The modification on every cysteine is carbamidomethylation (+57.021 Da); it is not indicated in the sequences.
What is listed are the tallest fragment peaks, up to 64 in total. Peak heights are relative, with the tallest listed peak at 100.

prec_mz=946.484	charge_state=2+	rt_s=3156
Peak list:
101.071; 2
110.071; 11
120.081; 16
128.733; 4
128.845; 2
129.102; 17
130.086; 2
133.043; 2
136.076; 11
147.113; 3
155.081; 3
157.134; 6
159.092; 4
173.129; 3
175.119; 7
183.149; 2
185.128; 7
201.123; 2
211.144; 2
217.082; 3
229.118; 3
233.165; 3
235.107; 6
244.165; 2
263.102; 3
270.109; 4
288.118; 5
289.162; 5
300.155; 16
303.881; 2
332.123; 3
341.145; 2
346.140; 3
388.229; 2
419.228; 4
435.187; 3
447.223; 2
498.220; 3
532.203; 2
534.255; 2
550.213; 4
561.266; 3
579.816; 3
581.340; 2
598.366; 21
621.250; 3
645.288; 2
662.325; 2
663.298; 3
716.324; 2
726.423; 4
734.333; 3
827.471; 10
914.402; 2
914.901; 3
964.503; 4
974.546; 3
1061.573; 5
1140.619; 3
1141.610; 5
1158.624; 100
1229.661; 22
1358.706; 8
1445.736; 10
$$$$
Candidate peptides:
- ALDFSEAPSFTQPLVNR [0.99]
Modifications: none
Formula: C85H130N22O27
Theoretical neutral mass: 1890.9476 Da
Protein: Myosin-binding protein C, cardiac-type (MYBPC3, Q14896)
Protein's organism: Homo sapiens
Stretches of unproven order: A1-L2, P13-L14
Peak assignments: 1158.624 = y10, 1229.661 = y11, 598.366 = y5, 120.081 = F immonium, 300.155 = b3, 1445.736 = y13, 827.471 = y7, 1358.706 = y12, 175.119 = y1, 185.128 = b2, 157.134 = a2, 235.107 = internal-FS, 288.118 = internal-SEA, 289.162 = y2, 1061.573 = y9, 270.109 = internal-SEA-H2O, 726.423 = y6, 419.228 = a4, 974.546 = y8, 217.082 = internal-SE, 263.102 = internal-DF, 663.298 = b6, 1140.619 = y10-H2O, 579.816 = y10^2, 561.266 = internal-PSFTQ, 734.333 = b7, 229.118 = internal-LD, 435.187 = internal-FSEA, 201.123 = internal-LD-CO, 211.144 = internal-PL, 388.229 = y3, 101.071 = Q immonium, 183.149 = internal-PL-CO, 645.288 = b6-H2O, 581.340 = y5-NH3, 716.324 = b7-H2O, 447.223 = b4, 534.255 = b5

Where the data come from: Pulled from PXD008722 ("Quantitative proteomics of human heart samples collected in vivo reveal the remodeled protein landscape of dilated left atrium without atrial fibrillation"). The sample is from Homo sapiens. Recorded for this sample: material: right atrium biopsy; clinical group: mitral valve regurgitation; fraction: 5. Proteins were subjected to digestion with trypsin. Data were collected with HCD fragmentation on Q Exactive.